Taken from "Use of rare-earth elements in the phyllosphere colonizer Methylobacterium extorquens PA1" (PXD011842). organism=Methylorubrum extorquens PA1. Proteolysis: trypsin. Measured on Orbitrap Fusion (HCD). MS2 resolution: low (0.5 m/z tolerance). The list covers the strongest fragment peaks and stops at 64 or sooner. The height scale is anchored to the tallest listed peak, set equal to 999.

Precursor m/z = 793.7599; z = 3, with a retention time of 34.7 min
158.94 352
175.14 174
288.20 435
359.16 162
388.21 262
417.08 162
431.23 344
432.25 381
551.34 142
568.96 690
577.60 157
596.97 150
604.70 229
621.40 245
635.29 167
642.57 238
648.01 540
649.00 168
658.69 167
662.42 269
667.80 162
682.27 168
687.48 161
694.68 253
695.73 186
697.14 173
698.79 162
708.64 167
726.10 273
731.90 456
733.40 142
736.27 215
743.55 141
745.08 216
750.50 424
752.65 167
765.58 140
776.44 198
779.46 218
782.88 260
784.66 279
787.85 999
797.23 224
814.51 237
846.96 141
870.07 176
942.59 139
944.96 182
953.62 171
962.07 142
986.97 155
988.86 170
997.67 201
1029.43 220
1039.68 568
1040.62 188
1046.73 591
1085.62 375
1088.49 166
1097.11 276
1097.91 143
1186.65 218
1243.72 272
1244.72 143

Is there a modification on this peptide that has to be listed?
The answer is no.

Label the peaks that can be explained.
{"y1": 175.14, "y2": 288.20, "y5": 642.57, "y6": 743.55, "y7": 814.51, "y8": 942.59, "y9": 1039.68, "y10²⁺": 568.96, "y12²⁺": 648.01, "y12³⁺": 432.25, "y16²⁺": 846.96, "y18²⁺": 953.62, "y21²⁺": 1097.11, "y21³⁺": 731.90, "b7": 687.48, "b8": 784.66, "b11": 1085.62, "b12": 1186.65, "b13": 1243.72, "b21²⁺": 1046.73, "precursor-H2O³⁺": 787.85, "y9 13C": 1040.62, "b13 13C": 1244.72}

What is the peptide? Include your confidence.
1. SVSLSGRPTAETGPPKATPQEIR: 99%

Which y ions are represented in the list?
y1, y2, y5, y6, y7, y8, y9, y10, y12, y16, y18 and y21.

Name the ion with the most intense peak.
Assignment for m/z 787.85: precursor-H2O³⁺, i.e. the whole peptide after loss of water.

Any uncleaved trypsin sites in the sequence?
Missed after K16; count 1.